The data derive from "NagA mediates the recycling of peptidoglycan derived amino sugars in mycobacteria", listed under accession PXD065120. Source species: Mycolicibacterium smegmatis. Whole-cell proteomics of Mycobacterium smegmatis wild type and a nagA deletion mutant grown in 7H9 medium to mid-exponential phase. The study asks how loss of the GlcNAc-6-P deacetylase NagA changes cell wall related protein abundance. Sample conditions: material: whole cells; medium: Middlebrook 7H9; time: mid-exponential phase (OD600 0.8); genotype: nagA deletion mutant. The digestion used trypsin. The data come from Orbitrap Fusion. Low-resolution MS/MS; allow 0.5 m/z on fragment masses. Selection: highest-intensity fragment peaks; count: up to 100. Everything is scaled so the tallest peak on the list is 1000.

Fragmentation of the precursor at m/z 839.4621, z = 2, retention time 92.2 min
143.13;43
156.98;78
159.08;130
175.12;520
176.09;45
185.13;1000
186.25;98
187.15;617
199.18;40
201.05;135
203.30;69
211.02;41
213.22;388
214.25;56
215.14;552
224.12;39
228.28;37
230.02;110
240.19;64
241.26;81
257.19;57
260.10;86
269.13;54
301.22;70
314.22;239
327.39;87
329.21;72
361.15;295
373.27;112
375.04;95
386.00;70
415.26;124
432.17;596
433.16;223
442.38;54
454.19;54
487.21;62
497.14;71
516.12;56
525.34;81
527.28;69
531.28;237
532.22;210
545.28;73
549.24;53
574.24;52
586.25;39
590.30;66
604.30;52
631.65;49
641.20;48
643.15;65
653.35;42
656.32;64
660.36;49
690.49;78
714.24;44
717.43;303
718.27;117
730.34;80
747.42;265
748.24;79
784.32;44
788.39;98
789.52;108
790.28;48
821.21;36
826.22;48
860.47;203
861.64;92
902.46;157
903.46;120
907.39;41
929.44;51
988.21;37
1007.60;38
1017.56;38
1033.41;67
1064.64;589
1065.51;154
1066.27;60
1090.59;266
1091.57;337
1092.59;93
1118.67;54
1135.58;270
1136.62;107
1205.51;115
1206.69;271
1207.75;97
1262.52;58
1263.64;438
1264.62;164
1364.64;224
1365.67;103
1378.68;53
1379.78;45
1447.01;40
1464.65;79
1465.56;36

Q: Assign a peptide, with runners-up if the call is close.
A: TLVTGAAGFIGSTLVDR (prob. 99%)

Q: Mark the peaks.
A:
175.12,y1
187.15,a2
215.14,b2
314.22,b3
415.26,b4
454.19,b5-H2O
525.34,b6-H2O
653.35,b8-H2O
690.49,y6
730.34,y7-NH3
747.42,y7
748.24,y7 M+1
860.47,y8
861.64,y8 M+1
1007.60,y9
1064.64,y10
1065.51,y10 M+1
1118.67,y11-NH3
1135.58,y11
1136.62,y11 M+1
1206.69,y12
1207.75,y12 M+1
1263.64,y13
1264.62,y13 M+1
1364.64,y14
1365.67,y14 M+1